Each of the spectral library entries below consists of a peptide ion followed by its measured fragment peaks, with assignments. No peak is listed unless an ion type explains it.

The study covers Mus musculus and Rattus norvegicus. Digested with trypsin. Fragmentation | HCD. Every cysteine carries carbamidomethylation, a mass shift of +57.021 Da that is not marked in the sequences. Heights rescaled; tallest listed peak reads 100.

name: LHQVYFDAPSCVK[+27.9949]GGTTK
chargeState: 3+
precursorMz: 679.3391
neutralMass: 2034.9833
mzs: [101.07,110.07,120.08,129.10,130.09,133.04,136.08,147.11,157.10,185.09,200.14,228.14,230.15,248.07,248.16,251.15,263.10,266.12,327.11,334.14,345.13,365.19,379.21,406.23,416.20,426.17,444.19,445.24,463.25,474.24,478.28,483.24,522.77,531.77,600.29,613.35,619.34,641.35,718.41,788.40,861.41,878.44,903.44,946.47,947.47,957.44,965.47,974.48,1044.52,1062.53,1133.56]
intensities: [8,32,69,41,13,24,70,29,27,37,11,13,7,8,12,66,28,16,18,7,11,14,64,17,9,24,10,9,76,8,57,7,9,100,14,11,87,47,49,14,19,56,37,10,19,10,89,66,21,75,14]
ann: ["imm(Q)","imm(H)","imm(F)","y(1)-18","y(1)-17","imm(C(cam))","imm(Y)","y(1)","internal PS-28","internal PS","internal QV-28","internal QV","y(2)-18","internal SC","y(2)","b(2)","internal FD","internal HQ","internal PSC-18","internal FDA","internal PSC","internal HQV","b(3)","y(4)","internal CVK[+27.9949]","internal YFD","internal PSCV","y(5)-18","y(5)","y(9)-18^2+","b(4)","y(9)^2+","y(10)-18^2+","y(10)^2+","internal PSCVK[+27.9949]","a(5)","y(6)","b(5)","y(7)","b(6)","y(8)-17","y(8)","b(7)","a(8)","y(9)-18","b(8)-17","y(9)","b(8)","y(10)-18","y(10)","y(11)"]
Chance of being right: 0.90

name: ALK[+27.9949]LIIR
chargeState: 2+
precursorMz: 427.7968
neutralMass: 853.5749
mzs: [112.09,157.13,158.09,175.12,185.13,199.18,227.18,242.19,270.18,271.18,288.20,335.73,341.22,383.27,384.26,392.28,401.29,496.35,497.35,514.37,653.44,670.46,783.54]
intensities: [3,69,5,31,21,5,5,14,20,12,17,2,14,7,4,2,32,1,2,71,2,100,7]
ann: ["imm(R-17)","a(2)","y(1)-17","y(1)","b(2)","internal LI-28","internal LI","internal LK[+27.9949]-28","internal LK[+27.9949]","y(2)-17","y(2)","y(5)^2+","b(3)","internal LK[+27.9949]L","y(3)-17","y(6)^2+","y(3)","internal LK[+27.9949]LI","y(4)-17","y(4)","y(5)-17","y(5)","y(6)"]
Chance of being right: 0.90